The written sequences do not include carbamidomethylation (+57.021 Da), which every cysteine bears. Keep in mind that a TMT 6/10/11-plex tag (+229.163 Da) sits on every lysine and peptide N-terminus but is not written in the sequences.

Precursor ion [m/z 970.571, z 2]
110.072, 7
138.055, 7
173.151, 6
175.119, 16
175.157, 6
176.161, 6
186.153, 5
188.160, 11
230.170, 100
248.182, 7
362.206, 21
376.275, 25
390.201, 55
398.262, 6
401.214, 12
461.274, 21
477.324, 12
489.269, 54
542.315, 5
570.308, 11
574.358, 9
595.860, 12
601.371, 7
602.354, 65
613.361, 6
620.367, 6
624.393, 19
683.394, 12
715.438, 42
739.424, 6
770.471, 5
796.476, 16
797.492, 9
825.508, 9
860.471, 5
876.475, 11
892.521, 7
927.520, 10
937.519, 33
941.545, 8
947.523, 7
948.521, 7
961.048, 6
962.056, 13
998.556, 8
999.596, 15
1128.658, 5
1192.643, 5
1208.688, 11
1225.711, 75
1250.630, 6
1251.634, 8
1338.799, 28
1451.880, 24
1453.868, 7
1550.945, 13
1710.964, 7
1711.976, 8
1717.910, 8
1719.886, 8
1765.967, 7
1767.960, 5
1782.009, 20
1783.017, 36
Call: CVILPEIQKPER
Estimated probability: 99%
Also possible: none close
Share of listed intensity explained: 57%
Source protein: Protein transport protein Sec61 subunit alpha isoform 1 (SEC61A1, P61619)
Residues: 13-24
Species: Homo sapiens
Assigned peaks:
175.119 y1
230.170 intact tag
362.206 a1
390.201 b1
401.214 y3
461.274 a2
489.269 b2
574.358 a3
602.354 b3
613.361 y8(2+)
715.438 b4
770.471 b9(2+)
825.508 internal-PEIQK
962.056 precursor-NH3(2+)
1128.658 y7
1208.688 y8-NH3
1225.711 y8
1338.799 y9
1451.880 y10
1550.945 y11

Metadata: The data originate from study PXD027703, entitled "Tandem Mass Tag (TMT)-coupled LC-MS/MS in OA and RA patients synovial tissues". Sample: Homo sapiens. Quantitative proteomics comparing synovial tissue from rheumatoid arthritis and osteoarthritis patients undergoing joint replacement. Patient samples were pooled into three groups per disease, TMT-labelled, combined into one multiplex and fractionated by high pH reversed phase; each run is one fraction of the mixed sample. Proteins were subjected to digestion with trypsin. Spectra were acquired by HCD fragmentation; the instrument was Q Exactive.